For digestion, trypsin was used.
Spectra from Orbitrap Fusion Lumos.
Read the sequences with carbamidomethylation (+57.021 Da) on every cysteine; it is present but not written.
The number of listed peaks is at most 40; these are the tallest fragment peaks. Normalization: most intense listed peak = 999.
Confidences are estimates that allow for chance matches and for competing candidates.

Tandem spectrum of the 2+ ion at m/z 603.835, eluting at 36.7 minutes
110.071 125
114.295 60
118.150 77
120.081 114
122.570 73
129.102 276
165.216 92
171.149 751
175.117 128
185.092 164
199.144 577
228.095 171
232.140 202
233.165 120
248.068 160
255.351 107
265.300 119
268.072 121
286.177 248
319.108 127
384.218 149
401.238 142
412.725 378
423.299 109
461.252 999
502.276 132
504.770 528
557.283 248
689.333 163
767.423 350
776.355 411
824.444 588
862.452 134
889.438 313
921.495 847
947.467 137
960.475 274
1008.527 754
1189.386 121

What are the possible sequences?
VVSPGPLHCLK
Reliability: 0.99
Other contenders: n/a

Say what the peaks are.
y8^2+ (461.252), y8 (921.495), y9 (1008.527), a2 (171.149), y7 (824.444), b2 (199.144), y9^2+ (504.770), y7^2+ (412.725), y6 (767.423), y1-18 (129.102), y4 (557.283), b3 (286.177), internal-SP (185.092), y6^2+ (384.218), b9 (947.467), internal-PGPLH (502.276), imm. H (110.071)
Apparently also in the isolation window: SCAISYTSYR/2 at m/z 604.27, with y1 (175.117), b2 (248.068), b3 (319.108), y6 (776.355), y7 (889.438), y8 (960.475)